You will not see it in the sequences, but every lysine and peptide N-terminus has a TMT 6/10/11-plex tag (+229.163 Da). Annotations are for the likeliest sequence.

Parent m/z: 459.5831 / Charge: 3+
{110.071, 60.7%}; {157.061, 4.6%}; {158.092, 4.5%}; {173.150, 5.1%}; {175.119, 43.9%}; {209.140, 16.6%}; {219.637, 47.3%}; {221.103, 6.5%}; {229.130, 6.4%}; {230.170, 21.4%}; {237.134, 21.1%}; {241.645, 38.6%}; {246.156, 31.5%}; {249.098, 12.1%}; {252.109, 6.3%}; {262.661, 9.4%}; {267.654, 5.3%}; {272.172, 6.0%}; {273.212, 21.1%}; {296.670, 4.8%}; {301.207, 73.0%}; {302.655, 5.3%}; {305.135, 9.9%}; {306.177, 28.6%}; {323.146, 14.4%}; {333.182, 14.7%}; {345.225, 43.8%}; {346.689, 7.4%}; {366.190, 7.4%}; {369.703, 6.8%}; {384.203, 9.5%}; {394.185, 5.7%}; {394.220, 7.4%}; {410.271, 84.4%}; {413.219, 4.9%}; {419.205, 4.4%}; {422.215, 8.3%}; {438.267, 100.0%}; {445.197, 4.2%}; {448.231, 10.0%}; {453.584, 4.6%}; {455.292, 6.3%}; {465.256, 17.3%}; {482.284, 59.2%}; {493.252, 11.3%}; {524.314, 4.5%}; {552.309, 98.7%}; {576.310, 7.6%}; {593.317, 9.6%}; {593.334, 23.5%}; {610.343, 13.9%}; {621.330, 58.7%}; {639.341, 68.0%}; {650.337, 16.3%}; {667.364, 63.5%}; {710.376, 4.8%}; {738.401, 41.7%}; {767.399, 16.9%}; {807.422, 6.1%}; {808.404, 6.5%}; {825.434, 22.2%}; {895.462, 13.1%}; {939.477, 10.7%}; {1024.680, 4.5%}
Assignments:
  175.119 y1 +R
  246.156 y2 +A
  345.225 y3 +V
  482.284 y4 +H
  241.645 y4++
  610.343 y5 +Q
  667.364 y6 +G
  738.401 y7 +A
  369.703 y7++
  825.434 y8 +S
  413.219 y8++
  939.477 y9 +N
  301.207 b1 +A
  438.267 b2 +H
  219.637 b2++
  552.309 b3 +N
  639.341 b4 +S
  710.376 b5 +A
  767.399 b6 +G
  384.203 b6++
  895.462 b7 +Q
  448.231 b7++
  158.092 y1-NH3
  229.130 y2-NH3
  465.256 y4-NH3
  593.317 y5-NH3
  650.337 y6-NH3
  807.422 y8-H2O
  808.404 y8-NH3
  267.654 b3-H2O++
  621.330 b4-H2O
  346.689 b5-H2O++
  273.212 a1
  410.271 a2
  524.314 a3
  453.584 precursor-H2O+++
  209.140 internal HV-CO
  237.134 internal HV
  252.109 internal HN
  323.146 internal GQH
  394.185 internal AGQH
  422.215 internal GQHV
  110.071 H immonium
  230.170 cleaved tag
Interpretation: AHNSAGQHVAR
Probability: 0.99
Could also be: none found
Chemical formula: C54[13C]4H94N21[15N]O17; Precursor error: +0.2 ppm; Share of listed intensity explained: 87%; Backbone bonds with an ion: 10 of 10; Order not shown by the fragments: none

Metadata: Species sampled: Canis lupus familiaris. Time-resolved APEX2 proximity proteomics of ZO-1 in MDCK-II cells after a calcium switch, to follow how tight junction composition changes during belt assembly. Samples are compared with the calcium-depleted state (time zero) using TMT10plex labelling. Sample conditions: strain: MDCK-II. The digesting enzyme was trypsin. The spectra were recorded on Orbitrap Fusion Lumos.